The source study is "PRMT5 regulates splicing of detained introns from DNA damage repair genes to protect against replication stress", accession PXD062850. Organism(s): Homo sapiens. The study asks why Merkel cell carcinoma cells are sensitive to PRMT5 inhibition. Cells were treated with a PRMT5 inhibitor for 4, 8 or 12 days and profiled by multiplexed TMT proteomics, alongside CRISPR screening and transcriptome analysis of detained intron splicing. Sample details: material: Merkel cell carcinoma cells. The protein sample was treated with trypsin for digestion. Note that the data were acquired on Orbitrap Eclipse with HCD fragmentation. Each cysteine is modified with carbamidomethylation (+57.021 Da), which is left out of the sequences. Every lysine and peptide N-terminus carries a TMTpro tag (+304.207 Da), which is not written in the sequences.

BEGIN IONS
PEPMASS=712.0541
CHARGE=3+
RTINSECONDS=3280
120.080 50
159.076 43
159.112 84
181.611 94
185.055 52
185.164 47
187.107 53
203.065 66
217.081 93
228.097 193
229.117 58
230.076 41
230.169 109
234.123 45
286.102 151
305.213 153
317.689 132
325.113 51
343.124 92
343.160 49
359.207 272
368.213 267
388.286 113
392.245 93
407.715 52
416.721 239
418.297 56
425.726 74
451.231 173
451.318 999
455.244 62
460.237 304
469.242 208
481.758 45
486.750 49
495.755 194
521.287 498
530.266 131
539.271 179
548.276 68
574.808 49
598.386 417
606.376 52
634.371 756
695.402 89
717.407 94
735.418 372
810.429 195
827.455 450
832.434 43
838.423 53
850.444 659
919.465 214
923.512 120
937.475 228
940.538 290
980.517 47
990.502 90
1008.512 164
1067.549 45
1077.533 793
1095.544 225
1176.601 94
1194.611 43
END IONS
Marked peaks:
120.08  imm(F)
159.08  int SA
159.11  int SV-CO
185.06  int DS-H2O
187.11  int SV
203.07  int DS
217.08  int TD
229.12  int LD
230.08  int DN
305.21  cleaved tag
343.16  int LDN
392.25  b1
451.32  y1
521.29  b2
598.39  y2
606.38  a3
634.37  b3
695.40  y3-NH3
717.41  b4-H2O
735.42  b4
810.43  y4-NH3
827.46  y4
832.43  b5-H2O
850.44  b5
919.47  b6-H2O
923.51  y5-NH3
937.48  b6
940.54  y5
980.52  a7
990.50  b7-H2O
1008.51  b7
1067.55  a8
1077.53  b8-H2O
1095.54  b8
1176.60  b9-H2O
1194.61  b9
Assignment: SELTDSASVLDNFK, 0.99
Precursor mass error: -2.1 ppm
Protein match: Striatin (STRN, O43815)
Order not fixed by the main ion series: D11-N12